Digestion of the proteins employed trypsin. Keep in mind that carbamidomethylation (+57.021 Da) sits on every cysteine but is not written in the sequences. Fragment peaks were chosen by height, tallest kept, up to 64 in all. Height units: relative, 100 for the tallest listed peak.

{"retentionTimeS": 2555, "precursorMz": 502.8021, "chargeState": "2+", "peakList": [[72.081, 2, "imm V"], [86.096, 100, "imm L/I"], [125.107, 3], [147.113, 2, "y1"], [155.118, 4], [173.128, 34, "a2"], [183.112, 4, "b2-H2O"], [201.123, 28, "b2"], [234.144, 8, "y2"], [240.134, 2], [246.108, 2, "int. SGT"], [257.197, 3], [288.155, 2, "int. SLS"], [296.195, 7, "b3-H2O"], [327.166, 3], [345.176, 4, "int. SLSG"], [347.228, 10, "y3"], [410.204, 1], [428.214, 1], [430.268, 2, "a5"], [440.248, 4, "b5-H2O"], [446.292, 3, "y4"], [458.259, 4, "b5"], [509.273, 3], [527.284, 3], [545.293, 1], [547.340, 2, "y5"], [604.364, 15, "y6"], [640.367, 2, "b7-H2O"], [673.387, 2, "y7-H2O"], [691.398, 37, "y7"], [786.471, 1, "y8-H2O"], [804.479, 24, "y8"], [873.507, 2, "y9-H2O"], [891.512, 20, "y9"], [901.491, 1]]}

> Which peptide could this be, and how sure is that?
1. LSLSGTVLSK: confident